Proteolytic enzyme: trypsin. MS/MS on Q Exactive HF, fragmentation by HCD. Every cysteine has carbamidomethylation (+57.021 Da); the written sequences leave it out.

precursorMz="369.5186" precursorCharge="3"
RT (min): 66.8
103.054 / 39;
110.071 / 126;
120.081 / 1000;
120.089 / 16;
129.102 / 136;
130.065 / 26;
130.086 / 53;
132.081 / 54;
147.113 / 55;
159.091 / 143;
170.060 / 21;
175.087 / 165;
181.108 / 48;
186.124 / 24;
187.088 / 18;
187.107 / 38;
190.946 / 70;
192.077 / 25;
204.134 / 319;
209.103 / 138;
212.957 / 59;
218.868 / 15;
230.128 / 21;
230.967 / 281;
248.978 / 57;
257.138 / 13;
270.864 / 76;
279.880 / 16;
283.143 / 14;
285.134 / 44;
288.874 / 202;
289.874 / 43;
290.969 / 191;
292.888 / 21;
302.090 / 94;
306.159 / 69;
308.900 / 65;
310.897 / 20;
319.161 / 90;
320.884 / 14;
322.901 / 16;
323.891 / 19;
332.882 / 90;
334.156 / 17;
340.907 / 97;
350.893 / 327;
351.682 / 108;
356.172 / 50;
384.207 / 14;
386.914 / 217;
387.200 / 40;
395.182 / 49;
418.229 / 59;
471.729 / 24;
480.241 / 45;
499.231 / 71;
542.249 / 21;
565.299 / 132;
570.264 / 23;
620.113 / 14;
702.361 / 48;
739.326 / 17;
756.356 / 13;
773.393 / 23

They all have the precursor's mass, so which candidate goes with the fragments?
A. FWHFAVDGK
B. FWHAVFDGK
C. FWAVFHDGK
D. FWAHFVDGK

(D)
Count the b and y ions that match: 8 for A, 9 for B, 9 for C and 12 for D.

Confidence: firm, 99%
Assignments: 110.071 imm H, 120.081 imm F, 129.102 y1-H2O+, 130.086 y1-NH3+, 147.113 y1+, 159.091 imm W, 181.108 internal-AH-CO, 186.124 y2-H2O+, 187.107 y2-NH3+, 204.134 y2+, 209.103 internal-AH, 257.138 internal-HF-CO, 285.134 internal-HF, 306.159 a2+, 319.161 y3+, 334.156 b2+, 351.682 y6++, 356.172 internal-AHF, 387.200 y7++, 395.182 internal-WAH, 418.229 y4+, 471.729 y8-NH3++, 480.241 y8++, 499.231 internal-HFVD, 542.249 b4+, 565.299 y5+, 702.361 y6+, 773.393 y7+